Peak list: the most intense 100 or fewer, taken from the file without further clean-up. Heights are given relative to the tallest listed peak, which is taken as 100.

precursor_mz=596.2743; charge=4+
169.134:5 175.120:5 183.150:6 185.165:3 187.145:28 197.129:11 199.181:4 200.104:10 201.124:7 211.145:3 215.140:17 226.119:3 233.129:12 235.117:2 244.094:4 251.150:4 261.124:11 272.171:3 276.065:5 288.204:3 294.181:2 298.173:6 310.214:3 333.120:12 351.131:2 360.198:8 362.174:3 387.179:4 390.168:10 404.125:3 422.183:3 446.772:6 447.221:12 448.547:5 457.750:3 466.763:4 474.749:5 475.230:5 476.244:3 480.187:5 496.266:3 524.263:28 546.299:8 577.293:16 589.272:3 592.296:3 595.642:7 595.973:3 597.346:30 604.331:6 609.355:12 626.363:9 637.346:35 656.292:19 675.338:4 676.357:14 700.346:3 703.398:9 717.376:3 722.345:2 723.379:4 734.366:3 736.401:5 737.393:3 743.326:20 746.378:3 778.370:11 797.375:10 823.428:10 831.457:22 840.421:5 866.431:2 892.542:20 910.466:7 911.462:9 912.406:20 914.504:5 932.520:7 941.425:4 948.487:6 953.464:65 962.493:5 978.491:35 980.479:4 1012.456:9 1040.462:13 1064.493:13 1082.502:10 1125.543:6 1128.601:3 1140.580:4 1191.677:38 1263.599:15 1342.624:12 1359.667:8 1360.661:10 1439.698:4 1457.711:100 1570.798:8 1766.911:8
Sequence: RGFYIC[+57.0215]DQPYEPISPHSC[+57.0215]R (firm, 99%)
Modifications: carbamidomethylation on C6 and carbamidomethylation on C18
Precursor mass error: -0.0 ppm
Backbone bonds with an ion: 11 of 18
Source protein: Bifunctional glutamate/proline--tRNA ligase (eprs1, A0A8M3ARK1)
Position in protein: 681-699
Protein's organism: Danio rerio
Precursor neutral mass: 2381.068 Da
Peak labels:
mz,ion
953.464,y8
637.346,b5
524.263,b4
912.406,b7
743.326,y6
656.292,y5
1040.462,b8
1064.493,y9-H2O
1342.624,y11
609.355,a5
1082.502,y9
797.375,b6
390.168,PYE internal
175.120,y1
404.125,C[+57.0215]DQ internal
422.183,y3
496.266,a4

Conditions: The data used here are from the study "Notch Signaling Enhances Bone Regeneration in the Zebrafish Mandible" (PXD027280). Sample source (organism): Danio rerio. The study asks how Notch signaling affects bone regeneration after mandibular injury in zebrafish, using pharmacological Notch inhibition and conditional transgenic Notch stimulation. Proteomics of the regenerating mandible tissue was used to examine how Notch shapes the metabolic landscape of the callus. Homogenized mandible tissue protein (200 µg) digested by FASP with LysC and trypsin, C18 desalted; nanoUPLC 180 min reversed-phase gradient on Q Exactive HF, positive ESI, Top15 data-dependent HCD. Sample details: material: regenerating mandible tissue. The peptides result from digestion with trypsin. Instrument = Q Exactive HF. Fragments with a clear isotope pattern were recalculated as singly charged ions.